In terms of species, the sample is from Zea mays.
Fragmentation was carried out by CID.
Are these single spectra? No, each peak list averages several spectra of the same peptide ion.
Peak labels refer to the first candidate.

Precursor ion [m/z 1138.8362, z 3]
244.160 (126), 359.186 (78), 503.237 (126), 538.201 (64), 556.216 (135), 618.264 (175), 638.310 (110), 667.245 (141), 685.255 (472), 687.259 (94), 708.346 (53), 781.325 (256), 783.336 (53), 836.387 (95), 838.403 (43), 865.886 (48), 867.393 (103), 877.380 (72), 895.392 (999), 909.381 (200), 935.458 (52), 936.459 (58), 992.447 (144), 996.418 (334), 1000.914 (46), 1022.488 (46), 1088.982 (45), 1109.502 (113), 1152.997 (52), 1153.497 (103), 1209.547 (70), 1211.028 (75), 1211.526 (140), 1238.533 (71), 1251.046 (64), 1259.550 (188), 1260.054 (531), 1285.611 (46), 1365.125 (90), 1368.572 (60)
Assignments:
244.160	y2
359.186	y3
503.237	y5
538.201	b5-H2O
556.216	b5
618.264	y6
667.245	b6-H2O
685.255	b6
781.325	y7
867.393	a8
877.380	b8-H2O
895.392	b8
992.447	b9
1000.914	y18++
1285.611	b12
1368.572	y12
Top hit: EEPEAEPLPPPVQ[Deamidated]MGEVSEEELSQ[Deamidated]YDGSDPK, probability 90%
Modifications: deamidation on Q13 and deamidation on Q24
Elemental formula: C146H220N32O60S
Theoretical neutral mass: 3413.4868 Da
Bond coverage: 12 of 30
Residues whose order the peaks leave open: E1-A5, P7-L8, P10-V12, M14-E19, E20-Q24, G27-S28, P30-K31